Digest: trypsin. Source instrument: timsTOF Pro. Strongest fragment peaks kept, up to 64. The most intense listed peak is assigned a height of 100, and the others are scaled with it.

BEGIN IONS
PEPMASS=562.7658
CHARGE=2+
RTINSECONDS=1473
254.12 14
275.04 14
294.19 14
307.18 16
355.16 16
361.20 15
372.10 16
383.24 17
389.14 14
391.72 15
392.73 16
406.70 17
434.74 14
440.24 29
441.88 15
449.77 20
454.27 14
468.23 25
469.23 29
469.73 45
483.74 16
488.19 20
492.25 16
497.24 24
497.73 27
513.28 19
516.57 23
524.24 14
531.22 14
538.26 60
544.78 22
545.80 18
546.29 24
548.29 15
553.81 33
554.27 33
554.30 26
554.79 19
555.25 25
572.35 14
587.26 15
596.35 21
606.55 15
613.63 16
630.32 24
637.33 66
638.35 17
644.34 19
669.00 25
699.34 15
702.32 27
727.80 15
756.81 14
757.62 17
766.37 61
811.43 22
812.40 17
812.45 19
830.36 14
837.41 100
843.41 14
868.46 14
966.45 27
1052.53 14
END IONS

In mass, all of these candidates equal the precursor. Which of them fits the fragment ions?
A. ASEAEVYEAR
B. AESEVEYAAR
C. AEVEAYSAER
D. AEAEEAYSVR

A: ASEAEVYEAR. Matched b and y ions stand at 8 for A, 1 for B, 0 for C and 0 for D.

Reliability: confident
Assignments: 837.41 [y7]; 637.33 [y5]; 766.37 [y6]; 538.26 [y4]; 966.45 [y8]; 488.19 [b5]; 483.74 [y8 2+]; 587.26 [b6]